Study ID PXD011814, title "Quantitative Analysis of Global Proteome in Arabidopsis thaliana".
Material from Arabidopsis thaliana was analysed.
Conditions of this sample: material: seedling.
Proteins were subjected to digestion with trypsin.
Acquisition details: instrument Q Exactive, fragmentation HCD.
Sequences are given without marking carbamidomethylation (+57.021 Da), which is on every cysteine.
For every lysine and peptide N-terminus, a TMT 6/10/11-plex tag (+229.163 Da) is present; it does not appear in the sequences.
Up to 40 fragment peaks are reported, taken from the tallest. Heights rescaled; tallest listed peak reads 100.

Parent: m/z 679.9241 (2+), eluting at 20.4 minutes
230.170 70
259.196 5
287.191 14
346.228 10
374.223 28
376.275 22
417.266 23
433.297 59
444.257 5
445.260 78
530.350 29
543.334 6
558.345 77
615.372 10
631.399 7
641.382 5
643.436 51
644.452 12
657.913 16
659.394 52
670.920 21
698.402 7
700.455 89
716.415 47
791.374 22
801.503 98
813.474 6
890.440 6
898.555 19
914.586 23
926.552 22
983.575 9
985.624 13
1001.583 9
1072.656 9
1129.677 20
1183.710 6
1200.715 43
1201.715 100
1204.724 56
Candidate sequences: {"GSAITGPIGK": 0.99}
Elemental formula: C55[13C]8H109N13[15N]2O17
Calculated monoisotopic mass: 1357.8335 Da
Cleavages seen: 9 of 9
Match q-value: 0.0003
Interpreted peaks:
230.170 70 tag ion
259.196 5 a1
287.191 14 b1
346.228 10 a2
374.223 28 b2
376.275 22 y1
417.266 23 a3
433.297 59 y2
444.257 5 unknown
445.260 78 b3
530.350 29 a4
543.334 6 unknown
558.345 77 b4
615.372 10 unknown
631.399 7 a5
641.382 5 b5-H2O
643.436 51 y4
644.452 12 unknown
657.913 16 unknown
659.394 52 b5
670.920 21 precursor-H2O++
698.402 7 b6-H2O
700.455 89 y5
716.415 47 b6
791.374 22 unknown
801.503 98 y6
813.474 6 b7
890.440 6 unknown
898.555 19 a8
914.586 23 y7
926.552 22 b8
983.575 9 b9
985.624 13 y8
1001.583 9 unknown
1072.656 9 y9
1129.677 20 unknown
1183.710 6 unknown
1200.715 43 unknown
1201.715 100 unknown
1204.724 56 unknown